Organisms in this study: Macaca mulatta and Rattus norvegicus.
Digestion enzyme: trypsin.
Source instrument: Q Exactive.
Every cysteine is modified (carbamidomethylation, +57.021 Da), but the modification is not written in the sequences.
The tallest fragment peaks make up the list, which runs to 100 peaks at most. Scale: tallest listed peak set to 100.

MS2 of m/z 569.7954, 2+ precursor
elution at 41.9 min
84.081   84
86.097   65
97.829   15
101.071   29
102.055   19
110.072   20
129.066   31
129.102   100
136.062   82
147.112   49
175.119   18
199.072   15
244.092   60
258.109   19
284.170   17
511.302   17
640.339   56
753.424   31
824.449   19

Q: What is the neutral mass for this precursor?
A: From (m/z − 1.00728) × 2 we get 1137.576 Da.

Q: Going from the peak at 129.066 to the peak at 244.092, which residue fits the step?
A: The difference is 115.026, which corresponds to aspartate (D), residue mass 115.027.

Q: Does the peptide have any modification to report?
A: No modification to report.

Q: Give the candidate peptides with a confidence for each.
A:
  GADAAIEVQHK: very strong, 99%

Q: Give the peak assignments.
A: 84.081 [immonium K-NH3], 86.097 [immonium L/I], 101.071 [a2], 102.055 [immonium E], 110.072 [immonium H], 129.066 [b2], 129.102 [y1-H2O], 147.112 [y1], 244.092 [b3], 258.109 [ADA internal], 284.170 [y2], 511.302 [y4], 640.339 [y5], 753.424 [y6]

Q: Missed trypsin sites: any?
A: Zero missed sites.

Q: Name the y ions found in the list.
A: y1, y2, y4, y5 and y6.